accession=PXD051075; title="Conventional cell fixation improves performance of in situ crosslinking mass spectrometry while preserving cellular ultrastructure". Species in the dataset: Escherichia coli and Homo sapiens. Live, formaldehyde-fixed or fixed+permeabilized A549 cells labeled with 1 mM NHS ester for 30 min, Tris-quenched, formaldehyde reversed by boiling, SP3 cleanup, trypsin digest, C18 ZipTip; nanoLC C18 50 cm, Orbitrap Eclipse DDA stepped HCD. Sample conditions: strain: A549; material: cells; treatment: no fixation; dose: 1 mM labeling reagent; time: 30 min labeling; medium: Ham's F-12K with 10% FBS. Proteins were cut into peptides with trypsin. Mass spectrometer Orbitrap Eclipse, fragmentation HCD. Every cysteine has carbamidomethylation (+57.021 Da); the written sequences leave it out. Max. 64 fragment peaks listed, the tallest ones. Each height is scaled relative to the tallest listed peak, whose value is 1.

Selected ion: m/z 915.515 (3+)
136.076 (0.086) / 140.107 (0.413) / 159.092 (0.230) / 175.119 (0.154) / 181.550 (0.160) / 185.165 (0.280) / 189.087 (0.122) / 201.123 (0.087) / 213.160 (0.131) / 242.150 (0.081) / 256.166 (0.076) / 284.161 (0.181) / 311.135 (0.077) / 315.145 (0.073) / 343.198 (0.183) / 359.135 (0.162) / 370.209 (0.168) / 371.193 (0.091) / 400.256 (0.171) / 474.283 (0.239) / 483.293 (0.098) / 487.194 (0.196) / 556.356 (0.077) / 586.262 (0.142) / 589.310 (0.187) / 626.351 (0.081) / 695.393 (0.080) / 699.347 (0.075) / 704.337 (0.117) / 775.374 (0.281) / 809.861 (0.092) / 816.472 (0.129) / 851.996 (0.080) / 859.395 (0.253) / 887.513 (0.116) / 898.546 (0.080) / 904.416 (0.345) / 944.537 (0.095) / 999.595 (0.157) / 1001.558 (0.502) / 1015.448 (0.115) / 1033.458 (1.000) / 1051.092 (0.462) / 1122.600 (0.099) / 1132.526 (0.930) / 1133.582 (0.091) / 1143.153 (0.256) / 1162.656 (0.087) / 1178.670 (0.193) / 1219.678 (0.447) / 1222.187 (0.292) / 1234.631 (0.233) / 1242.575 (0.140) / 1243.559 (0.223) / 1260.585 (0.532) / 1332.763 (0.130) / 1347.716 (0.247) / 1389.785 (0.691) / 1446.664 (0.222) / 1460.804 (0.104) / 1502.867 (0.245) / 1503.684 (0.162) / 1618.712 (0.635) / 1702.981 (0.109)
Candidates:
1. TSLSAK[+56.0262]VNNASLIGLGYTQTLRPGVK, probability 0.90
Modifications: propionylation on K6 | Calculated monoisotopic mass: 2743.5232 Da | Backbone bonds with an ion: 18 of 25 | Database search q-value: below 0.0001 | From protein: Non-selective voltage-gated ion channel VDAC3 (VDAC3, Q9Y277) | Position in protein: 231-256 | Precursor neutral mass: 2743.523 Da | Residues the ladder does not order: T1-S2, S11-L12, Q19-L21, P23-K26
Fragment matches:
136.076 (0.086) immonium Y / 140.107 (0.413) ? / 159.092 (0.230) ? / 175.119 (0.154) ? / 181.550 (0.160) ? / 185.165 (0.280) ? / 189.087 (0.122) b2 / 201.123 (0.087) ? / 213.160 (0.131) ? / 242.150 (0.081) ? / 256.166 (0.076) ? / 284.161 (0.181) b3-H2O / 311.135 (0.077) ? / 315.145 (0.073) ? / 343.198 (0.183) internal SAK[+56.0262] / 359.135 (0.162) ? / 370.209 (0.168) ? / 371.193 (0.091) b4-H2O / 400.256 (0.171) y4 / 474.283 (0.239) ? / 483.293 (0.098) ? / 487.194 (0.196) ? / 556.356 (0.077) y5 / 586.262 (0.142) ? / 589.310 (0.187) ? / 626.351 (0.081) b6-H2O / 695.393 (0.080) y13++ / 699.347 (0.075) ? / 704.337 (0.117) ? / 775.374 (0.281) ? / 809.861 (0.092) ? / 816.472 (0.129) ? / 851.996 (0.080) y16++ / 859.395 (0.253) ? / 887.513 (0.116) y17++ / 898.546 (0.080) y8 / 904.416 (0.345) ? / 944.537 (0.095) y18++ / 999.595 (0.157) y9 / 1001.558 (0.502) y19++ / 1015.448 (0.115) ? / 1033.458 (1.000) ? / 1051.092 (0.462) y20++ / 1122.600 (0.099) ? / 1132.526 (0.930) ? / 1133.582 (0.091) ? / 1143.153 (0.256) y21++ / 1162.656 (0.087) y10 / 1178.670 (0.193) y22++ / 1219.678 (0.447) y11 / 1222.187 (0.292) y23++ / 1234.631 (0.233) ? / 1242.575 (0.140) ? / 1243.559 (0.223) ? / 1260.585 (0.532) ? / 1332.763 (0.130) y12 / 1347.716 (0.247) ? / 1389.785 (0.691) y13 / 1446.664 (0.222) ? / 1460.804 (0.104) ? / 1502.867 (0.245) y14 / 1503.684 (0.162) ? / 1618.712 (0.635) ? / 1702.981 (0.109) y16